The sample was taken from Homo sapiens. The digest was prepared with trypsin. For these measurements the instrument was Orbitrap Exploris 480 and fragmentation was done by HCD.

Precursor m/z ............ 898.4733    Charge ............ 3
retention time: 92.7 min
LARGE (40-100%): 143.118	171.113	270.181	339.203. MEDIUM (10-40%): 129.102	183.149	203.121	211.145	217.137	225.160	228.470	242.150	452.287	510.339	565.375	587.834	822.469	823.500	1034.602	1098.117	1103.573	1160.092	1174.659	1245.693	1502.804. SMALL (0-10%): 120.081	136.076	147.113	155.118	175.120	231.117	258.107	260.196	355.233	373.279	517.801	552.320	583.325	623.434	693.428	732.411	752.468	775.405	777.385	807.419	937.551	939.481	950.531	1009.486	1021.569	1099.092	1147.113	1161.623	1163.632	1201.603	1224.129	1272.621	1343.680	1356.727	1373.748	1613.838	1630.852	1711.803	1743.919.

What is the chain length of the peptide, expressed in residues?
24 amino acid residues.

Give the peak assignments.
y1-H2O at 129.102 | a2 at 143.118 | y1 at 147.113 | b2 at 171.113 | PL-CO internal at 183.149 | VM-CO internal at 203.121 | PL internal at 211.145 | VM internal at 231.117 | LQ internal at 242.150 | QE internal at 258.107 | y2 at 260.196 | b3 at 270.181 | PLQ internal at 339.203 | LQL internal at 355.233 | y3 at 373.279 | PLQL internal at 452.287 | y4 at 510.339 | y9(2+) at 517.801 | y10-H3PO4(2+) at 552.320 | PLQLI internal at 565.375 | y11-H3PO4(2+) at 587.834 | y5 at 623.434 | PLQLIQ internal at 693.428 | y6 at 752.468 | y7 at 823.500 | y8 at 937.551 | y9 at 1034.602 | y20-H3PO4(2+) at 1098.117 | y20(2+) at 1147.113 | y21-H3PO4(2+) at 1163.632 | y11-H3PO4 at 1174.659 | y10 at 1201.603 | y12-H3PO4 at 1245.693 | y11 at 1272.621 | y12 at 1343.680 | y13-H3PO4 at 1373.748 | y14-H3PO4 at 1502.804 | y15-H3PO4 at 1630.852 | y15-NH3 at 1711.803 | y16-H3PO4 at 1743.919

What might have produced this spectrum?
AVVMPLQLIQEQAAS[Phospho]PNAEIHILK, probability 0.99

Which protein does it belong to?
Kinesin-like protein KIF22 (KIF22, Q14807), residues 529 to 552.

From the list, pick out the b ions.
b2 and b3.

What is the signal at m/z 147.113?
Peak m/z 147.113 -> y1: the last residue (K), charge 1+.

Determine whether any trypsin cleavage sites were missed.
No site was missed.